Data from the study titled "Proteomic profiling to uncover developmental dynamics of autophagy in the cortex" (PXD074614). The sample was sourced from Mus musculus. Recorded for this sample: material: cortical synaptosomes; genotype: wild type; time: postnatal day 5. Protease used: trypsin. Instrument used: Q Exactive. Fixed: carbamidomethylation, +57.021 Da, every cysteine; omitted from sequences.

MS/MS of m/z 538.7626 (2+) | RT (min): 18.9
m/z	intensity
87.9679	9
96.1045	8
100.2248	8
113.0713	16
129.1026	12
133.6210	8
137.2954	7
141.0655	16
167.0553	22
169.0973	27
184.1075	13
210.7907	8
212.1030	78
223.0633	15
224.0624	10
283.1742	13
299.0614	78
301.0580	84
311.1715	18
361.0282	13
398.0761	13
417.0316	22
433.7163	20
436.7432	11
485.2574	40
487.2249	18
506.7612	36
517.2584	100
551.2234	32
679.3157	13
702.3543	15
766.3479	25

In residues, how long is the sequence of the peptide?
10 residues in total.

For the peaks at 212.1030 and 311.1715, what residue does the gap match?
Gap: 99.0685 | Match: valine (V) | Residue mass: 99.0684

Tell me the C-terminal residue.
That is arginine (R).

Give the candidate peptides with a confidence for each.
[+43.0058]-PAVSKGDGM[+15.9949]R, probability 0.85

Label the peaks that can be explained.
113.0713 -> a1; 141.0655 -> b1; 184.1075 -> a2; 212.1030 -> b2; 283.1742 -> a3; 311.1715 -> b3; 487.2249 -> y5-CH4SO; 506.7612 -> precursor-CH4SO++; 551.2234 -> y5; 679.3157 -> y6; 702.3543 -> y7-CH4SO; 766.3479 -> y7